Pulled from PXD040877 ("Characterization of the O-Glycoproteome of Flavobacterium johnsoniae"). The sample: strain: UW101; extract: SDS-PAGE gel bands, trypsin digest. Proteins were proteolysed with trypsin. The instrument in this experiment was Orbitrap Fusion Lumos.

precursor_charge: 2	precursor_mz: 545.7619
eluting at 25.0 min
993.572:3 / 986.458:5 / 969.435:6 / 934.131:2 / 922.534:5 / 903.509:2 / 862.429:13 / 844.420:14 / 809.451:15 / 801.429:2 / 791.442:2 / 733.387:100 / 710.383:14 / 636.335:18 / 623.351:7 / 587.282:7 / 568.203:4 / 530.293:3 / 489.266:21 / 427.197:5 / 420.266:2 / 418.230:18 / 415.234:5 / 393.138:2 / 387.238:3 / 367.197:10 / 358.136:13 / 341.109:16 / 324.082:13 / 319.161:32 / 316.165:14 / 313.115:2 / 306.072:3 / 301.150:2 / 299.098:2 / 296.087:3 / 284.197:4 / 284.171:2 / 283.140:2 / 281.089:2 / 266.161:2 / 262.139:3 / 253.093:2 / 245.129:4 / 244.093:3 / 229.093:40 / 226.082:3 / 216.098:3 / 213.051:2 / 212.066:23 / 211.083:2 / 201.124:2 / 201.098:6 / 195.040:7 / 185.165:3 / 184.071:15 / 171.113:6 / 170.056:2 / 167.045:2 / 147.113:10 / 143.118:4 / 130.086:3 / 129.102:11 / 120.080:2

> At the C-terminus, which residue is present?
It is lysine (K).

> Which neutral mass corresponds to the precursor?
1089.509 Da [(m/z − 1.00728) × 2].

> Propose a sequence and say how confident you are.
1. NNEPFAVGDK, probability 99%

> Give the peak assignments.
{"y1 +K": 147.113, "y2 +D": 262.139, "y3 +G": 319.161, "y4 +V": 418.230, "y5 +A": 489.266, "y6 +F": 636.335, "y7 +P": 733.387, "y7++": 367.197, "y8 +E": 862.429, "b2 +NN": 229.093, "b3 +E": 358.136, "y1-H2O": 129.102, "y1-NH3": 130.086, "y3-H2O": 301.150, "y8-H2O": 844.420, "b2-H2O": 211.083, "b2-NH3": 212.066, "b3-NH3": 341.109, "a2": 201.098, "int. AV-CO": 143.118, "int. AV": 171.113, "int. NE-CO": 216.098, "int. NE-H2O": 226.082, "int. NE": 244.093, "int. PF": 245.129, "int. PFA": 316.165, "int. PFAV": 415.234, "int. PFAVGD": 587.282, "F immonium": 120.080}

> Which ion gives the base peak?
m/z 733.387, ion y7, the last 7 residues (PFAVGDK), charge 1+.

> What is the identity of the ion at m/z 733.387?
The peak at m/z 733.387 is y7: the last 7 residues (PFAVGDK), charge 1+.

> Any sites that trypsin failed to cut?
Zero.